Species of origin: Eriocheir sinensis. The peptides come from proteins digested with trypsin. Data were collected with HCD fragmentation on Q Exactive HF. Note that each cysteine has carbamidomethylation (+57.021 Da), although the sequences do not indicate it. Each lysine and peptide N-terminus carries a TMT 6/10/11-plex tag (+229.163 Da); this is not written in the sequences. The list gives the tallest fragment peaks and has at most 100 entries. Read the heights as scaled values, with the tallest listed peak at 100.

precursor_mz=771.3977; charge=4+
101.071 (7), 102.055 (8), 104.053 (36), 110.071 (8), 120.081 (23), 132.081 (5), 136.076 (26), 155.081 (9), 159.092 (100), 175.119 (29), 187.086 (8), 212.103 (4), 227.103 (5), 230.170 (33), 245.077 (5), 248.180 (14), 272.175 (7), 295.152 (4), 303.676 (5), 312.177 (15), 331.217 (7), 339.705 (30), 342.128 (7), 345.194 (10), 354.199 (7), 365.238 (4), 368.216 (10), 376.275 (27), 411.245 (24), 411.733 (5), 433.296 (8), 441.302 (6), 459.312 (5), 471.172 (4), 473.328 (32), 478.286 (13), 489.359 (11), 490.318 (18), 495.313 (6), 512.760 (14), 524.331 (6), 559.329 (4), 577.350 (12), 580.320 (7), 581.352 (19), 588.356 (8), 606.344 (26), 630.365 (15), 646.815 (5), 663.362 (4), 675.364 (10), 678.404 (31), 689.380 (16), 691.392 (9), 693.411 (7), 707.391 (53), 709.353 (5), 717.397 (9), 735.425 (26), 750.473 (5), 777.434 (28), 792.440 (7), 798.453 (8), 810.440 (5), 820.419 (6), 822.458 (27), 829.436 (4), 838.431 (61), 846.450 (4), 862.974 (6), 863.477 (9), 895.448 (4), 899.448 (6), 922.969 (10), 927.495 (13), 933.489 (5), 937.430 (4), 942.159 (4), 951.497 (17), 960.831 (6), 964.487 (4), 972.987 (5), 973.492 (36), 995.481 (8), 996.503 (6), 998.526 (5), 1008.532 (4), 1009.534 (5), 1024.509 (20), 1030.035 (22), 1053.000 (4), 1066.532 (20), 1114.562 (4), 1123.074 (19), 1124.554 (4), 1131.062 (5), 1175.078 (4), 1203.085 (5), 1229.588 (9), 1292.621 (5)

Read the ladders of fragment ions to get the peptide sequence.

The neutral mass calculated from the precursor m/z 771.3977 and charge 4+ is 3081.562 Da.

Reading from the C-terminal end, the y series starts at water plus a proton (19.018):
y1 175.119: +156.101 = R
y2 312.177: +137.058 = H
y3 411.245: +99.068 = V
y4 524.331: +113.086 = L/I
y5 581.352: +57.021 = G
y6 678.404: +97.052 = P
y7 735.425: +57.021 = G
y8 822.458: +87.033 = S
y9 951.497: +129.039 = E
y10 1066.532: +115.035 = D
y11 1229.588: +163.056 = Y
MH+ minus the last y ion: 1852.98 = residues not identified by this step

b ions, from the N-terminus, starting at a proton (1.007):
b1 331.217: +330.210 = T with the terminal +229.16
b2 478.286: +147.069 = F
b3 606.344: +128.058 = Q
b4 707.391: +101.047 = T
b5 838.431: +131.040 = M
b6 1024.509: +186.078 = W

From b 1024.509, y 1229.588 and the neutral mass: 829.48 = residues not identified by this step

The steps fix TFQTMW{829.48}YDESGPGLVHR, where a mass stands for residues that they leave open. L = Leu or Ile.

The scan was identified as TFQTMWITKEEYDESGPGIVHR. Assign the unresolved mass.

Gap 829.48 -> ITK[TMT6plex]EE (829.475)
Peptide mass: 3081.564 Da (calculated).

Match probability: 99%
Fragment assignments:
* 159.092 = immonium W
* 838.431 = b5
* 707.391 = b4
* 104.053 = immonium M
* 973.492 = y15(2+)
* 230.170 = cleaved tag
* 678.404 = y6
* 339.705 = y6(2+)
* 175.119 = y1
* 822.458 = y8
* 735.425 = y7
* 136.076 = immonium Y
* 606.344 = b3
* 411.245 = y3
* 120.081 = immonium F
* 1030.035 = y16(2+)
* 1066.532 = y10
* 1024.509 = b6
* 581.352 = y5
* 1123.074 = y17(2+)
* 951.497 = y9
* 689.380 = b4-H2O
* 312.177 = y2
* 478.286 = b2
* 927.495 = b11(2+)
* 922.969 = y14(2+)
* 368.216 = y7(2+)
* 717.397 = internal TKEE
* 155.081 = internal GP
* 863.477 = b10(2+) isotope
* 1229.588 = y11
* 110.071 = immonium H
* 588.356 = internal TKE
* 798.453 = b9(2+)
* 102.055 = immonium E
* 331.217 = b1
* 101.071 = immonium Q
* 820.419 = b5-H2O
* 441.302 = internal TK-H2O
* 862.974 = b10(2+)
* 524.331 = y4
* 1131.062 = b14(2+)
* 810.440 = a5
* 933.489 = y9-H2O
* 245.077 = internal DE
* 1203.085 = b16(2+)
* 459.312 = internal TK
* 411.733 = y8(2+)
* 212.103 = internal GPG
* 964.487 = y15-H2O(2+)
* 1114.562 = y17-NH3(2+)
* 295.152 = y2-NH3